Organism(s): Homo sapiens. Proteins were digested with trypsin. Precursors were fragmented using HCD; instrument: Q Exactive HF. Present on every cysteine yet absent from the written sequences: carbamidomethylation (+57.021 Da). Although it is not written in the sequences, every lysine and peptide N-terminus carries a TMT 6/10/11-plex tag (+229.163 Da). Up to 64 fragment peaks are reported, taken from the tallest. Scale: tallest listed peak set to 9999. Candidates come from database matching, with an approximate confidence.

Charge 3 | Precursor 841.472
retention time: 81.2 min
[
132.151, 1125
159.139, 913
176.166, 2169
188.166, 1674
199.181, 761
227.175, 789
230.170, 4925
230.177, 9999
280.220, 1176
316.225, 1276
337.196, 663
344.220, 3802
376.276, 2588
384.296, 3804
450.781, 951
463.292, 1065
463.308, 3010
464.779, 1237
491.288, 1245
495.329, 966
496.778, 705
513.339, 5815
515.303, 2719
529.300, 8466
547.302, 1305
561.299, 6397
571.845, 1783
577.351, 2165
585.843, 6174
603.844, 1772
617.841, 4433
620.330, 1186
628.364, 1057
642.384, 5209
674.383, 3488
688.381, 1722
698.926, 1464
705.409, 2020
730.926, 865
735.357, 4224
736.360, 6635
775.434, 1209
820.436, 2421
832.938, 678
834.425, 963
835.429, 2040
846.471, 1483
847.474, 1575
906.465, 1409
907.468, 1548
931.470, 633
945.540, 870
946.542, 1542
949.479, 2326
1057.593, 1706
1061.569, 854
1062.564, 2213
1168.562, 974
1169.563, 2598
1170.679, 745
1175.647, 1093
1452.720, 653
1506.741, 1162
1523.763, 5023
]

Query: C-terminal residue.
Lysine, written K.

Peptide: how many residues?
Number of residues: 15.

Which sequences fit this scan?
1) KM[Oxidation]EEEILLLEDQNSK (confidence 0.99)

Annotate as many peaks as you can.
376.276	y1
463.308	y2
577.351	y3
705.409	y4
820.436	y5
949.479	y6
1062.564	y7
1175.647	y8
496.778	b4^2+
561.299	b5^2+
617.841	b6^2+
674.383	b7^2+
730.926	b8^2+
688.381	y4-NH3
931.470	y6-H2O
1057.593	b5-CH4SO
1170.679	b6-CH4SO
230.170	tag ion

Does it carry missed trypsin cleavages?
Uncut after K1; total 1.

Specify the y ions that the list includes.
y1, y2, y3, y4, y5, y6, y7 and y8.

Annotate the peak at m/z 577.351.
It is y3 at m/z 577.351: the last 3 residues (NSK), charge 1+.